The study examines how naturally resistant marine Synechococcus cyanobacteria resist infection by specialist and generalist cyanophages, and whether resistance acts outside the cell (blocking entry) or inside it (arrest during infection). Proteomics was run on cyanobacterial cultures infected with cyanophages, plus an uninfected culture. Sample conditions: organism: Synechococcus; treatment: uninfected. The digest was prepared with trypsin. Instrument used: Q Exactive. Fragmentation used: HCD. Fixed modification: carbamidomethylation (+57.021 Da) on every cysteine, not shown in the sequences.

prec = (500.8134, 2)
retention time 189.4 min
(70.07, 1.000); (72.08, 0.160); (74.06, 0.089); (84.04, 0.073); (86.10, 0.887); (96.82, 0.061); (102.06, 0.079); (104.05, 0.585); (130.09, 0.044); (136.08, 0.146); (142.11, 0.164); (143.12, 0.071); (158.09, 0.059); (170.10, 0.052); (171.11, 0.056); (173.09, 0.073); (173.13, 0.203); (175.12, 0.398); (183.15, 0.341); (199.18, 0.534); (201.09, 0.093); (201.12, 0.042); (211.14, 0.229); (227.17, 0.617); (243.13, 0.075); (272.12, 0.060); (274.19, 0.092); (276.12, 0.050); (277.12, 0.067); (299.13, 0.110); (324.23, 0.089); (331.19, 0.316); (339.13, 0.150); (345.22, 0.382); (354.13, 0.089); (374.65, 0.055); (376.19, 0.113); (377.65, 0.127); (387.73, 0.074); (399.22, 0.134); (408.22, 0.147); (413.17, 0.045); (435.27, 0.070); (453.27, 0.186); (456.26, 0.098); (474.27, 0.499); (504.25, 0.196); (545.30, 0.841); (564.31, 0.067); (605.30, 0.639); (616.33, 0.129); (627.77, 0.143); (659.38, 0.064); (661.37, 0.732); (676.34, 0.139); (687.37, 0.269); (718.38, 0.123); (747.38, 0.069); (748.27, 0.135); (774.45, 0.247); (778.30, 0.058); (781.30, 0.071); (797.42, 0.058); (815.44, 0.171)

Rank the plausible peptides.
LLLPEFIR (very high)

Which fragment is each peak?
70.07 immonium P
84.04 immonium E-18
86.10 immonium L/I
102.06 immonium E
158.09 y1-17
175.12 y1
199.18 a2
227.17 b2
324.23 internal-LLP
331.19 y5^2
387.73 y6^2
435.27 y3
453.27 internal-LLPE
564.31 y4
661.37 y5
774.45 y6